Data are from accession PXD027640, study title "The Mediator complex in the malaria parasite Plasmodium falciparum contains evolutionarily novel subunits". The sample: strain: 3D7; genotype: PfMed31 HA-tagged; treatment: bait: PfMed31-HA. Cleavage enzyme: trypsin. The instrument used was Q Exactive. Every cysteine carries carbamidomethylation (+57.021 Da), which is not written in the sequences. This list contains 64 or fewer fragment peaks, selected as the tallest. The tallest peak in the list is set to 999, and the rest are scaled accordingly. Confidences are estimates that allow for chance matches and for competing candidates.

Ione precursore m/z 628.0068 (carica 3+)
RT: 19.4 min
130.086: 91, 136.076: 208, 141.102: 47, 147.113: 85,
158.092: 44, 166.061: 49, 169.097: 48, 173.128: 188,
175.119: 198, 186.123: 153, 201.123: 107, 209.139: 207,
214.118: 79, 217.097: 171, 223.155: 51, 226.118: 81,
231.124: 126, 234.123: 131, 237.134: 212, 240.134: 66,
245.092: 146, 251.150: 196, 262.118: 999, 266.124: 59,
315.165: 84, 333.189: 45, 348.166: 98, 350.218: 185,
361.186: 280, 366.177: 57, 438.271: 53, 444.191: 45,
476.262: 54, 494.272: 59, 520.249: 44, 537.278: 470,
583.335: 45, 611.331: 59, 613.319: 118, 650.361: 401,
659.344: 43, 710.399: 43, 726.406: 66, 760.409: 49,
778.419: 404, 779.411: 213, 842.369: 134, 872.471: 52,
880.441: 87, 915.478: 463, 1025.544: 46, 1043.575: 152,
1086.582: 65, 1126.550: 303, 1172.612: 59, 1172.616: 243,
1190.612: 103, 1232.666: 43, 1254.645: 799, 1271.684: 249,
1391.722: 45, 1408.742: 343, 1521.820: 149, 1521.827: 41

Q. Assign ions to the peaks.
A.
175.119 y1
333.189 y3
537.278 y5
650.361 y6
778.419 y7
915.478 y8
1043.575 y9
1172.616 y10
1271.684 y11
1408.742 y12
1521.827 y13
262.118 b2
361.186 b3
611.331 b5
710.399 b6
158.092 y1-NH3
520.249 y5-NH3
760.409 y7-H2O
1391.722 y12-NH3
245.092 b2-NH3
1086.582 b9-H2O
234.123 a2
583.335 a5
186.123 internal NV-CO
209.139 internal HV-CO
214.118 internal NV
223.155 internal LH-CO
237.134 internal HV
251.150 internal LH
266.124 internal HQ
348.166 internal HVE-H2O
350.218 internal VLH
366.177 internal HVE
494.272 internal HVEK

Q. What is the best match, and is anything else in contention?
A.
* FNVLHVEKHQIFGSAR | 99%

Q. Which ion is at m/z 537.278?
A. The peak at m/z 537.278 is assigned to y5, which represents the last 5 residues (FGSAR), charge 1+.

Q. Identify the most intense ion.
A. Peak m/z 262.118 -> b2: the first 2 residues (FN), charge 1+.